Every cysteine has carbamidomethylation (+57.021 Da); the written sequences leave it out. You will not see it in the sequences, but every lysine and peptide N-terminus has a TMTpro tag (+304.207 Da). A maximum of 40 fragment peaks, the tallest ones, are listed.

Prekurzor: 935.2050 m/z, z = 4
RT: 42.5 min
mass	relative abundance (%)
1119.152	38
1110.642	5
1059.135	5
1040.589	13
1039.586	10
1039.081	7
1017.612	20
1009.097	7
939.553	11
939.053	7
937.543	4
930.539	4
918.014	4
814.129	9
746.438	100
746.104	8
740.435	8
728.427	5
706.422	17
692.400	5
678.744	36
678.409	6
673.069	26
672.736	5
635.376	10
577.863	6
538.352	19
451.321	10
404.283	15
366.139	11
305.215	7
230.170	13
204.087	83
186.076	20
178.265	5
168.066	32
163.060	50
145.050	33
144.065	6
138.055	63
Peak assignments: {"451.321": "y1", "538.352": "y2", "404.283": "b1", "577.863": "b5 2+", "635.376": "b6 2+", "692.400": "b7 2+", "138.055": "oxonium HexNAc fragment", "144.065": "oxonium HexNAc fragment", "168.066": "oxonium HexNAc-2H2O", "186.076": "oxonium HexNAc-H2O", "204.087": "oxonium HexNAc", "366.139": "oxonium HexHexNAc", "678.744": "Y0 3+", "746.438": "Y1 3+", "814.129": "Y2 3+", "1017.612": "Y0 2+", "1119.152": "Y1 2+", "305.215": "tag ion"}
Likeliest peptide: VFNGKDN[Glycan:HexNAc2Hex8]ISK via the M+1 peak
Confidence in the match: 90%
Modified residues: an N-glycan of composition HexNAc2Hex8 on N7
Formula: C137[13C]21H261N19[15N]6O75
Protein: Platelet glycoprotein 4 (Cd36, Q08857)
Taxon: Mus musculus
Neutral mass: 3736.791 Da (M+1 peak)

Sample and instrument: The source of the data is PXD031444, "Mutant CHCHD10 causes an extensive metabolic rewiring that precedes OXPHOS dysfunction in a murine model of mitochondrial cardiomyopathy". The material is from Mus musculus. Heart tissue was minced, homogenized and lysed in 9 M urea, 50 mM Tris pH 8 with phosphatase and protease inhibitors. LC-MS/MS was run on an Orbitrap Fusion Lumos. Sample conditions: material: heart. Enzymatic digestion was performed using trypsin. MS2 spectra: HCD, acquired on Orbitrap Fusion Lumos.